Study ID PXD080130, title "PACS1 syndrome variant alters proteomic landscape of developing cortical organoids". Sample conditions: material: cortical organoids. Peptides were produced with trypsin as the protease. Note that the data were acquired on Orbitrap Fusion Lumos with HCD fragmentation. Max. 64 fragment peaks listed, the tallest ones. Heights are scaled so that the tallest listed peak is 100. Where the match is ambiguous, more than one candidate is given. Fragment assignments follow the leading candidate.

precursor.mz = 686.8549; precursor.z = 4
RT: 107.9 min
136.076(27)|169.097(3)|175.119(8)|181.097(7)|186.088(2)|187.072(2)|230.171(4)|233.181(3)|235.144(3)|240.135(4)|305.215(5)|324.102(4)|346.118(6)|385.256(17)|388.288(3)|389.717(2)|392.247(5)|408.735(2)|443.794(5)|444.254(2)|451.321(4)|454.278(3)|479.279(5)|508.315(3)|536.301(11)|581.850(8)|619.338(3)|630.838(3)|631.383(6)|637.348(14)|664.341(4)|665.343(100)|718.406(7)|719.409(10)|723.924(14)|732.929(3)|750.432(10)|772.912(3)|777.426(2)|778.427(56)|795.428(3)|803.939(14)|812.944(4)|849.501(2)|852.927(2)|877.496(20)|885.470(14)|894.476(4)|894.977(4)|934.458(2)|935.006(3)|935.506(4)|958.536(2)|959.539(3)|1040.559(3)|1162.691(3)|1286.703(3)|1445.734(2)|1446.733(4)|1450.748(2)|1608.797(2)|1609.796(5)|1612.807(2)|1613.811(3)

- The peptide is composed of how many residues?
  The peptide has 18 residues.

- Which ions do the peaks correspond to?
  y1 at 175.12 | y3 at 385.26 | y7++ at 630.84 | y10++ at 772.91 | y11++ at 852.93 | y12++ at 934.46 | b1 at 392.25 | b2 at 479.28 | b3 at 536.30 | b4 at 665.34 | b5 at 778.43 | b6 at 877.50 | b7 at 1040.56 | y4-H3PO4 at 454.28 | y5-H3PO4++ at 443.79 | y7-H3PO4 at 1162.69 | y7-H3PO4++ at 581.85 | y8-H3PO4++ at 631.38 | y10-H3PO4++ at 723.92 | y11-H3PO4++ at 803.94 | y12-H3PO4++ at 885.47 | y13-H3PO4++ at 935.01 | b12-H2O at 1613.81 | a4 at 637.35 | a5 at 750.43 | a6 at 849.50 | int. GQ at 186.09 | int. GE at 187.07 | int. YC[+57.0215] at 324.10 | int. C[+57.0215]GQ at 346.12 | immonium Y at 136.08 | cleaved tag at 305.22 | y13-H3PO4++ M+1 at 935.51

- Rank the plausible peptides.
  [+304.2071]-SSGEIVYC[+57.0215]GQVFEK[+304.2071]S[+79.9663]PLR (0.99)

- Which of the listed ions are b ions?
  b1, b2, b3, b4, b5, b6 and b7.